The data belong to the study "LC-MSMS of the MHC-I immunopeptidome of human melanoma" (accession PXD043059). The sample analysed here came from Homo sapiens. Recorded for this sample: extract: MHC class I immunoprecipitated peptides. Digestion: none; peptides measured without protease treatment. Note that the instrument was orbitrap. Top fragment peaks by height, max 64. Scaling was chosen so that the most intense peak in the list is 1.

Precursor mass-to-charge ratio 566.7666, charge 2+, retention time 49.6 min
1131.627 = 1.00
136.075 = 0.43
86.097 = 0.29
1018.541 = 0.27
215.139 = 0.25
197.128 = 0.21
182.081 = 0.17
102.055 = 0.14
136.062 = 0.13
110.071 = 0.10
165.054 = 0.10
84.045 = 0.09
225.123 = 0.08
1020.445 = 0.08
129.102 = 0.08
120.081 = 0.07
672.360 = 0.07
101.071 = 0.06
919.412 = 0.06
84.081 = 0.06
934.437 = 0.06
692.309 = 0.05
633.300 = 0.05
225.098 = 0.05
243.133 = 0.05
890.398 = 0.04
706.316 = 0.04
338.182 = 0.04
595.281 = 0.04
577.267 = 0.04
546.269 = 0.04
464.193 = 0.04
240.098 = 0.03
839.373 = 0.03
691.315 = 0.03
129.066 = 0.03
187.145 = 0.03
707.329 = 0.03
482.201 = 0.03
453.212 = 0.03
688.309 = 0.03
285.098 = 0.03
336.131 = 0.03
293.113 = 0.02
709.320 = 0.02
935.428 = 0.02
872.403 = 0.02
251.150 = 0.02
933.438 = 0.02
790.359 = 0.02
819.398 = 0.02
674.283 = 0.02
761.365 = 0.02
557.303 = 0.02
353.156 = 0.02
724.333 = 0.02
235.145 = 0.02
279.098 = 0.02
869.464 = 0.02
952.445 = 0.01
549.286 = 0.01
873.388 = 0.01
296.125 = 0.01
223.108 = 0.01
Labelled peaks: imm. E-H2O 84.045 | imm. L/I 86.097 | imm. Q 101.071 | a1 102.055 | imm. H 110.071 | imm. Y 136.075 | y1 182.081 | a2 215.139 | b2-H2O 225.123 | b2 243.133 | y2-NH3 279.098 | y2 296.125 | internal SHI 338.182 | internal QSH 353.156 | internal EQSH 482.201 | y4 546.269 | y5 633.300 | b6-H2O 706.316 | b6 724.333 | y6 761.365 | b7-H2O 819.398 | y7-H2O 872.403 | y7-NH3 873.388 | y7 890.398 | b8-H2O 933.438 | b8-NH3 934.437
Top candidate: ELEQSHINY
Match confidence: confident
Mods: none | Elemental formula: C49H73N13O18 | Theoretical neutral mass: 1131.5197 Da | Error: -0.9 ppm | Explained intensity: 42% | Backbone bonds with an ion: 7 of 8 | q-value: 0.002 | Source protein: GRIP and coiled-coil domain-containing protein 2 (GCC2, Q8IWJ2)